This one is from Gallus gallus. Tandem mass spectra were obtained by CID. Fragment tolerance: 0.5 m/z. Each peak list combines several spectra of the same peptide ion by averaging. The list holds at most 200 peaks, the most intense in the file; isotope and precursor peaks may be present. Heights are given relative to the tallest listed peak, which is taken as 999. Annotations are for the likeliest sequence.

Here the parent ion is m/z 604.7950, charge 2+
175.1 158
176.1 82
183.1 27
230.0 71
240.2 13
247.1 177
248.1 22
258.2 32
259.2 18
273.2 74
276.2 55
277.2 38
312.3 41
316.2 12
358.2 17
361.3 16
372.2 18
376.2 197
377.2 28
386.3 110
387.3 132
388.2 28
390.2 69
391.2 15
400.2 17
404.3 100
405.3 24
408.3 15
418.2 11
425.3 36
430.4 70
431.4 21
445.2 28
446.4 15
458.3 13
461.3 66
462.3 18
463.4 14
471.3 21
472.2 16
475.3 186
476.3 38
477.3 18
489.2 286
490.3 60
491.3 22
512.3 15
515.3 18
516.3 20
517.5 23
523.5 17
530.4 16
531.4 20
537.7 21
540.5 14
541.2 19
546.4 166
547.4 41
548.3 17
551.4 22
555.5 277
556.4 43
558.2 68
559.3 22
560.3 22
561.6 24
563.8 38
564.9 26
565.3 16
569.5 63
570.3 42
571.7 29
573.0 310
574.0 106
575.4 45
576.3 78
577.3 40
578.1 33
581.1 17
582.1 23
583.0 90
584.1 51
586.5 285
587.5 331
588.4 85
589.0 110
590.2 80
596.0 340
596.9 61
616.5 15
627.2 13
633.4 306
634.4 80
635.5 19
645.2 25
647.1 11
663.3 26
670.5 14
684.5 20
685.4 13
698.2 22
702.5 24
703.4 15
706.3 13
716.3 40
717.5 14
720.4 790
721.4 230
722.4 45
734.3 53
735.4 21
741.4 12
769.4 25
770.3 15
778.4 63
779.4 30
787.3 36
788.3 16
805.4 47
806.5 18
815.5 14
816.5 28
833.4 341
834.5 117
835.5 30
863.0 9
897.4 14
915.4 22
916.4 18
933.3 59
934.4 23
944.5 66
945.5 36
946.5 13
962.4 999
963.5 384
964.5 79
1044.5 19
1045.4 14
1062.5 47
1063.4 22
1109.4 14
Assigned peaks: y9 at 962.4 | y7 at 720.4 | y9 M+1 at 963.5 | y8 at 833.4 | prec-H2O²⁺ at 596.0 | y6 at 633.4 | b4 at 489.2 | y10²⁺ at 555.5 | y7 M+1 at 721.4 | b3 at 376.2 | y4 at 475.3 | b2 at 247.1 | y5 at 546.4 | y3-NH3 at 387.3 | y8 M+1 at 834.5 | y3-H2O at 386.3 | y3 at 404.3 | y6 M+1 at 634.4 | b5 at 576.3 | a4 at 461.3 | y9-H2O at 944.5 | b4 M+1 at 490.3 | y2 at 276.2 | b7 at 734.3 | b8 at 805.4 | b10 at 1062.5 | y5 M+1 at 547.4 | b5 M+1 at 577.3 | b7-H2O at 716.3 | y4 M+1 at 476.3 | y2-H2O at 258.2 | b3 M+1 at 377.2 | y8-NH3 at 816.5 | y3-NH3 M+1 at 388.2 | b6 at 663.3 | y3 M+1 at 405.3 | b10 M+1 at 1063.4 | b9-H2O at 915.4 | b4-H2O at 471.3 | b7 M+1 at 735.4 | b8 M+1 at 806.5
Call: VM[Oxidation]ELSSAAQEK
Probability correct: 99%
Not ruled out: none in contention
PTMs: oxidation on M2
Elemental formula: C49H85N13O20S
Source protein: Apolipoprotein B (APOB, P11682)
Location: 263-273